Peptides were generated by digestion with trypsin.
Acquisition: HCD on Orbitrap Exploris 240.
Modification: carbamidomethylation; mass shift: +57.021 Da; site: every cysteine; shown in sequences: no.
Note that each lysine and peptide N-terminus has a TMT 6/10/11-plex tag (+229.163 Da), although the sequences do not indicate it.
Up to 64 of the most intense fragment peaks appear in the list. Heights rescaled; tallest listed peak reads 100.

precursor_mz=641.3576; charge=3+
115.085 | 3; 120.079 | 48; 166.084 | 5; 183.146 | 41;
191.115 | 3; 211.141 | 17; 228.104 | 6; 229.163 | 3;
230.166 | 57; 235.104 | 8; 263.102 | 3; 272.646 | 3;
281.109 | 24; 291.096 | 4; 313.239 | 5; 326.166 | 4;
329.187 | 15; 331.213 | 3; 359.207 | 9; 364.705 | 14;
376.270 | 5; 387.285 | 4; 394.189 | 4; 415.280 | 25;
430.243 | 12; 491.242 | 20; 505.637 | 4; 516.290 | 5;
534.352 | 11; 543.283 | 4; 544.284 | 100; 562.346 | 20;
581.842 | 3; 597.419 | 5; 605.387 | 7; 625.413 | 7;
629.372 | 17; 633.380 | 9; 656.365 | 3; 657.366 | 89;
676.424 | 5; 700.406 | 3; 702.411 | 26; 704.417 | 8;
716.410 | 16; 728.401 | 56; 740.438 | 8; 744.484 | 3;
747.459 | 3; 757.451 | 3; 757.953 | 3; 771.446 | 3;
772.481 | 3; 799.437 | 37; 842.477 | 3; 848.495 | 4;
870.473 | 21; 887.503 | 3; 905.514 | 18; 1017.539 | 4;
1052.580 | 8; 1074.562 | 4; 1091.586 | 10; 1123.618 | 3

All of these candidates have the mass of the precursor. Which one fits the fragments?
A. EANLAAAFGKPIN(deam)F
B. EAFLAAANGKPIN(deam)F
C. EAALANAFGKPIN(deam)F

Answer: A

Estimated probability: 99%
What each peak is: y1 166.084, y2 281.109, y3 394.189, y4 491.242, y5 848.495, y6 905.514, y7 1052.580, y8 1123.618, b1 359.207, b2 430.243, b3 544.284, b4 657.366, b5 728.401, b6 799.437, b7 870.473, b8 1017.539, b9 1074.562, b10(2+) 716.410, a1 331.213, a3 516.290, a4 629.372, a5 700.406, a6 771.446, a7 842.477, int. PI-CO 183.146, int. PI 211.141, int. PIN(deam) 326.166, int. GK-CO 387.285, int. GK 415.280, int. FGK 562.346, int. GKPI 625.413, int. AFGK 633.380, F immonium 120.079, intact tag 230.166